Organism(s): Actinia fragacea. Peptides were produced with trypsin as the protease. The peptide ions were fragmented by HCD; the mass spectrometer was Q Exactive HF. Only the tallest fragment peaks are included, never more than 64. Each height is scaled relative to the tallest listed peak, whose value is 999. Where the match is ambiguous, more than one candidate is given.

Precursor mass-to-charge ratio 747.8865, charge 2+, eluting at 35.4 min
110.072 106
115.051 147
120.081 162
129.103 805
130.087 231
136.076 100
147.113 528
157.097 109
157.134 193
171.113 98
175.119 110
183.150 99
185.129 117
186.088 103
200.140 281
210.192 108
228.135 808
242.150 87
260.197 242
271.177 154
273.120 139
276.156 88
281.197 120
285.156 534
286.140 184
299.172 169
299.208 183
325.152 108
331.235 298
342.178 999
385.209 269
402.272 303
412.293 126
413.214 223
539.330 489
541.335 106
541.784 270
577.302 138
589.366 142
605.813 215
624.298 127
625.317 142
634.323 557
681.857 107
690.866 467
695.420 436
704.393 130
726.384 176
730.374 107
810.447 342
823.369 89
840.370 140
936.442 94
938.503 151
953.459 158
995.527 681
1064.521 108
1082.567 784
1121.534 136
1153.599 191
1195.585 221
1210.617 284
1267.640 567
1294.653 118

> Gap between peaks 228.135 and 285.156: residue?
Difference 57.021, in line with glycine (G) (residue mass 57.021).

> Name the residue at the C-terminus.
Lysine, i.e. K.

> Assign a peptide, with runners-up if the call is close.
(carb)-ALGGASGQDGVHAALK
Posterior probability: 0.90

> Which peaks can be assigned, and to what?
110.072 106 imm(H)
115.051 147 b1
120.081 162 unknown
129.103 805 y1-H2O
130.087 231 y1-NH3
136.076 100 unknown
147.113 528 y1
157.097 109 internal GV
157.134 193 internal AL-CO
171.113 98 internal LG
175.119 110 unknown
183.150 99 unknown
185.129 117 internal AL
186.088 103 internal GQ
200.140 281 a2
210.192 108 unknown
228.135 808 b2
242.150 87 unknown
260.197 242 y2
271.177 154 unknown
273.120 139 internal SGQ
276.156 88 unknown
281.197 120 unknown
285.156 534 b3
286.140 184 unknown
299.172 169 internal LGGA
299.208 183 unknown
325.152 108 unknown
331.235 298 y3
342.178 999 b4
385.209 269 unknown
402.272 303 y4
412.293 126 unknown
413.214 223 b5
539.330 489 y5
541.335 106 unknown
541.784 270 y11 2+
577.302 138 y12 2+
589.366 142 unknown
605.813 215 y13 2+
624.298 127 unknown
625.317 142 y14-H2O 2+
634.323 557 y14 2+
681.857 107 y15-H2O 2+
690.866 467 y15 2+
695.420 436 y7
704.393 130 unknown
726.384 176 unknown
730.374 107 unknown
810.447 342 y8
823.369 89 unknown
840.370 140 unknown
936.442 94 unknown
938.503 151 y9
953.459 158 unknown
995.527 681 y10
1064.521 108 unknown
1082.567 784 y11
1121.534 136 unknown
1153.599 191 y12
1195.585 221 unknown
1210.617 284 y13
1267.640 567 y14
1294.653 118 unknown

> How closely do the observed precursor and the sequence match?
The theoretical value, m/z 747.8866, yields a relative error of -0.1 ppm.

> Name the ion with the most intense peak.
The peak at m/z 342.178 belongs to b4, i.e. the first 4 residues (ALGG), charge 1+.

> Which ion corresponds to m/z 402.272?
The peak at m/z 402.272 comes from y4, that is, the last 4 residues (AALK), charge 1+.

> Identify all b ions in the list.
b1, b2, b3, b4 and b5.